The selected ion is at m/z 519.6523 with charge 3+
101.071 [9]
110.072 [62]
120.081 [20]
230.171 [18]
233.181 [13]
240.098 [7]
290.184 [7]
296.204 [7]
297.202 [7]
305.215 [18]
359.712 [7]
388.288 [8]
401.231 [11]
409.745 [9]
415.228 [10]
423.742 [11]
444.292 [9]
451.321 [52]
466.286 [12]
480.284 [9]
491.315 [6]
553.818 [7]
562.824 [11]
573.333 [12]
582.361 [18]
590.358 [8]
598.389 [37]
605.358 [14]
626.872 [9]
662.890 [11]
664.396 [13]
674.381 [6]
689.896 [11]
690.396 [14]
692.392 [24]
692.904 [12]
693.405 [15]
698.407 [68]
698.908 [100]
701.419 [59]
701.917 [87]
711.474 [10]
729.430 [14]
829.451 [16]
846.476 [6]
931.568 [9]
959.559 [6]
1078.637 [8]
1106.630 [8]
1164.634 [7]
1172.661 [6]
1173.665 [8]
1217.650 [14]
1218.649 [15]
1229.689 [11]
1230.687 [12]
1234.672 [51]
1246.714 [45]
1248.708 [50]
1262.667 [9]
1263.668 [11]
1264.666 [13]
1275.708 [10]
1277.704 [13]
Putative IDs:
* [+304.2071]-REQQLFK[+304.2071] (0.99)
Elemental formula: C58[13C]14H119N15[15N]4O18
Calculated mass: 1555.9332 Da
Precursor error: +1.2 ppm
Explained intensity: 22%
Bonds covered: 5 of 6
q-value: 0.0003
Protein's organism: Homo sapiens
Neutral mass: 1555.935 Da
Order not shown by the fragments: R1-E2
Peak labels: 451.321 = y1 | 598.389 = y2 | 711.474 = y3 | 590.358 = b2 | 359.712 = b3²⁺ | 846.476 = b4 | 423.742 = b4²⁺ | 959.559 = b5 | 480.284 = b5²⁺ | 1106.630 = b6 | 553.818 = b6²⁺ | 573.333 = b2-NH3 | 829.451 = b4-NH3 | 415.228 = b4-NH3²⁺ | 931.568 = a5 | 1078.637 = a6 | 101.071 = imm Q | 120.081 = imm F | 305.215 = cleaved tag

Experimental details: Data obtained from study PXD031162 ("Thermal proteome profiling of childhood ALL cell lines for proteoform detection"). In terms of species, the sample is from Homo sapiens. Sample conditions: material: cells; health: childhood B cell precursor acute lymphoblastic leukemia; extract: soluble protein after heat treatment; fraction: 57. enzyme=trypsin. These are HCD spectra acquired on Q Exactive HF.